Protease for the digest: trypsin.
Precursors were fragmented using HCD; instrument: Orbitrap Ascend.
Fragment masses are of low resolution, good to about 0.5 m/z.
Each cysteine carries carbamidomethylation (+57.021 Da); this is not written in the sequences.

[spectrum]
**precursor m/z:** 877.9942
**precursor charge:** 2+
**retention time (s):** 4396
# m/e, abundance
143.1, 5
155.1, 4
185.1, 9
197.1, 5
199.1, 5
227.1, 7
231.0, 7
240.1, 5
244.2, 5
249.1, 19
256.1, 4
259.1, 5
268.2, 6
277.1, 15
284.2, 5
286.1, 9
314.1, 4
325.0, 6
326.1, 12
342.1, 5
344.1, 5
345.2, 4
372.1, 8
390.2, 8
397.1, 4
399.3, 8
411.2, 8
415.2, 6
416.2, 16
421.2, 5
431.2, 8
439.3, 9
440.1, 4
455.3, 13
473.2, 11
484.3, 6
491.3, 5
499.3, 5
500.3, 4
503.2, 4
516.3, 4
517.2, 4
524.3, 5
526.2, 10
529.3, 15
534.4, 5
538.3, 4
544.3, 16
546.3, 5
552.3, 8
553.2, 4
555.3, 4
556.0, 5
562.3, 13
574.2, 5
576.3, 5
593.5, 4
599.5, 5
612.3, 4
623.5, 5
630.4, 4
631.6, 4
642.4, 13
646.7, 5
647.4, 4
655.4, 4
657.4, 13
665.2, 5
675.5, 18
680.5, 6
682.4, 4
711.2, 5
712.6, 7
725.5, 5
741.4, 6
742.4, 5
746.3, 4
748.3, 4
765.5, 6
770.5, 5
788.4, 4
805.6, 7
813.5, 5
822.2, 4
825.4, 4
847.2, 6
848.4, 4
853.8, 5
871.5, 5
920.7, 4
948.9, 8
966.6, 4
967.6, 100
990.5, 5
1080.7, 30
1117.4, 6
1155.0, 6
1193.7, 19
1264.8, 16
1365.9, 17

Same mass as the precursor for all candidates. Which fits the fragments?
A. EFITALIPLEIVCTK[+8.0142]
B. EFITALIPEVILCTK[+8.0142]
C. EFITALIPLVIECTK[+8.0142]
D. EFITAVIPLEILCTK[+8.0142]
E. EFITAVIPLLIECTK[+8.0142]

The answer is EFITALIPEVILCTK[+8.0142], option B.

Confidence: 99%
Interpreted peaks:
155.1 → y1+
249.1 → a2+
259.1 → b2-H2O+
277.1 → b2+
372.1 → b3-H2O+
390.2 → b3+
399.3 → y3-NH3+
416.2 → y3+
473.2 → b4-H2O+
484.3 → y8++
491.3 → b4+
529.3 → y4+
534.4 → a5+
544.3 → b5-H2O+
562.3 → b5+
642.4 → y5+
647.4 → a6+
657.4 → b6-H2O+
675.5 → b6+
741.4 → y6+
770.5 → b7-H2O+
788.4 → b7+
967.6 → y8+
1080.7 → y9+
1193.7 → y10+
1264.8 → y11+
1365.9 → y12+